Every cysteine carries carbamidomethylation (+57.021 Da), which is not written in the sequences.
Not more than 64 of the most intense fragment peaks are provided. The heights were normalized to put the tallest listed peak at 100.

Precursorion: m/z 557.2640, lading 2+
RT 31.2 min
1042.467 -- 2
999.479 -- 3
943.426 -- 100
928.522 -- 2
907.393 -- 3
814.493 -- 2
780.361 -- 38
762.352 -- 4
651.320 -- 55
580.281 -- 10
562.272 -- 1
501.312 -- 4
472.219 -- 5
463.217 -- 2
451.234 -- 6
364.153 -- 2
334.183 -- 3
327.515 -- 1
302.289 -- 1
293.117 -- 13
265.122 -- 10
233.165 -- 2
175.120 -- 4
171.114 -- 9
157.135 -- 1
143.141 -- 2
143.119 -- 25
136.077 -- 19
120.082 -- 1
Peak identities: y1+ (175.120); y3+ (451.234); y4+ (580.281); y5+ (651.320); y6+ (780.361); y7+ (943.426); y7++ (472.219); b2+ (171.114); b3+ (334.183); b4+ (463.217); y4-H2O+ (562.272); y6-H2O+ (762.352); a2+ (143.119); int YE-CO (265.122); int YE (293.117); int YEA (364.153); imm(F) (120.082); imm(Y) (136.077)
Proposed peptides:
- AVYEAEFER (prob. 99%)
Mods: none
Matched intensity: 93%
From protein: Annexin B10 (AnxB10, P22465)
Precursor neutral mass: 1112.513 Da
Stretches of unproven order: A1-V2, F7-E8

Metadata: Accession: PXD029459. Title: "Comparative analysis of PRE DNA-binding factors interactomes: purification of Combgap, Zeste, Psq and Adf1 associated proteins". The sample under study is from Drosophila melanogaster. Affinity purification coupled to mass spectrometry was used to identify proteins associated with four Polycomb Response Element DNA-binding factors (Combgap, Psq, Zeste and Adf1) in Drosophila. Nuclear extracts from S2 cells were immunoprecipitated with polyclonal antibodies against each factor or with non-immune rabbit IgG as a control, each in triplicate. Sample conditions: strain: S2 cells; material: nuclear extract; extract: immunoprecipitation eluate. Protein cleavage by trypsin. Tandem mass spectra were obtained on Orbitrap Fusion Lumos.